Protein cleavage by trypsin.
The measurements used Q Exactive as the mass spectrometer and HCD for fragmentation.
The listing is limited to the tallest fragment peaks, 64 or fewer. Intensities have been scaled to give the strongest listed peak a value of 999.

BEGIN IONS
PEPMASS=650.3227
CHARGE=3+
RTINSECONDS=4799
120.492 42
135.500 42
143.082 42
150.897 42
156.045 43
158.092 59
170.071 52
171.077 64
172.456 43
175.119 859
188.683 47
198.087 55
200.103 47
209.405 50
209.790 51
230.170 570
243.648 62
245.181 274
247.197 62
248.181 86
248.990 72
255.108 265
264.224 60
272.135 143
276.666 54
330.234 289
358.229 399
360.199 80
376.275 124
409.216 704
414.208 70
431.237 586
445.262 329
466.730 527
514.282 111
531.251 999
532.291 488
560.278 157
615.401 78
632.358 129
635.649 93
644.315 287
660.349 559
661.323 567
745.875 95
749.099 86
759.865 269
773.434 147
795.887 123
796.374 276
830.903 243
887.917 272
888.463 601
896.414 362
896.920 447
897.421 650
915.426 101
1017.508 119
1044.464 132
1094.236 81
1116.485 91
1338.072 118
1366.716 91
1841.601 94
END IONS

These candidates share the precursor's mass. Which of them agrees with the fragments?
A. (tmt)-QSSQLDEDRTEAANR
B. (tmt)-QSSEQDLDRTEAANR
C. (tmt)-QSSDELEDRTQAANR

Option A. For the b and y ions, the match counts are 19 for A, 15 for B and 11 for C.

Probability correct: 99%
Peaks accounted for: 531.251 (y9++), 175.119 (y1), 409.216 (y7++), 888.463 (b6), 431.237 (y4), 230.170 (whole tag), 661.323 (y6), 660.349 (b4), 466.730 (y8++), 532.291 (b3), 358.229 (b1), 445.262 (b2), 330.234 (a1), 644.315 (precursor-H2O+++), 796.374 (y14++), 887.917 (b14++), 759.865 (b11++), 830.903 (b13++), 560.278 (y5), 773.434 (b5), 272.135 (y2-NH3), 1044.464 (y9-NH3), 632.358 (a4), 1017.508 (b7), 514.282 (b3-H2O), 915.426 (y8-NH3), 360.199 (y3), 414.208 (y4-NH3), 158.092 (y1-NH3), 143.082 (internal-AA)